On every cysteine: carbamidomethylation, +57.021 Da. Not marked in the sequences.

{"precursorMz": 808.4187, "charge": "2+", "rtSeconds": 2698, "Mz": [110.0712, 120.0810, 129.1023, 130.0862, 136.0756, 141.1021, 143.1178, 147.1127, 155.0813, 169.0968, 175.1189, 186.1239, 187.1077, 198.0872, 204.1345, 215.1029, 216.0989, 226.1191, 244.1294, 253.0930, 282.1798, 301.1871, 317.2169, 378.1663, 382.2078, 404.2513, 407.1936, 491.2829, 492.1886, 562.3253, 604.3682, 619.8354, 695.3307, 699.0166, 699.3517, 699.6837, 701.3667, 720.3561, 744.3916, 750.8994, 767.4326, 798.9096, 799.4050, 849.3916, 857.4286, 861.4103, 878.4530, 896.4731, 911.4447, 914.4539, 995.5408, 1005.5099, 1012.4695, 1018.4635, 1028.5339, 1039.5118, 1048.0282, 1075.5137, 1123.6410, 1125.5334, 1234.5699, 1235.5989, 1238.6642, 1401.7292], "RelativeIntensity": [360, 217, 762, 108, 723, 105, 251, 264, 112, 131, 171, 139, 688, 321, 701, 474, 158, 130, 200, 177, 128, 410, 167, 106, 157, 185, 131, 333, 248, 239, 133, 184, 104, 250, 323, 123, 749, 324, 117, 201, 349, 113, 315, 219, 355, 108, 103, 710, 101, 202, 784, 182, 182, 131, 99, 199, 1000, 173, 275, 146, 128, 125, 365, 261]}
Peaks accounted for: 147.11 = y1 +K, 204.13 = y2 +G, 317.22 = y3 +L, 404.25 = y4 +S, 491.28 = y5 +S, 604.37 = y6 +L, 767.43 = y7 +Y, 896.47 = y8 +E, 995.54 = y9 +V, 1123.64 = y10 +K, 562.33 = y10^2, 1238.66 = y11 +D, 619.84 = y11^2, 1401.73 = y12 +Y, 701.37 = y12^2, 750.90 = y13^2 +V, 215.10 = b2 +DV, 378.17 = b3 +Y, 720.36 = b6 +DKV, 849.39 = b7 +E, 1012.47 = b8 +Y, 129.10 = y1-H2O, 130.09 = y1-NH3, 186.12 = y2-H2O, 187.11 = a2, 799.41 = parent-H2O^2, 244.13 = int(DK), 407.19 = int(YDK), 136.08 = immonium Y
Possible peptides:
#1 DVYDKVEYLSSLGK | 99%
Modified residues: none
Precursor error: +5.4 ppm
From protein: Flotillin (FLOT2, A0A8D3DN53)
Protein positions: 203-216
Organism: Scophthalmus maximus

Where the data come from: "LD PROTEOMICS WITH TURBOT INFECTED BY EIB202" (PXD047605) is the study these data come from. Sampled organism(s): Scophthalmus maximus. Conditions of this sample: material: liver lipid droplets; time: 48 hours post-injection; treatment: PBS injection (control). The proteins were cleaved with trypsin. Tandem mass spectra were obtained on Q Exactive HF by means of HCD fragmentation.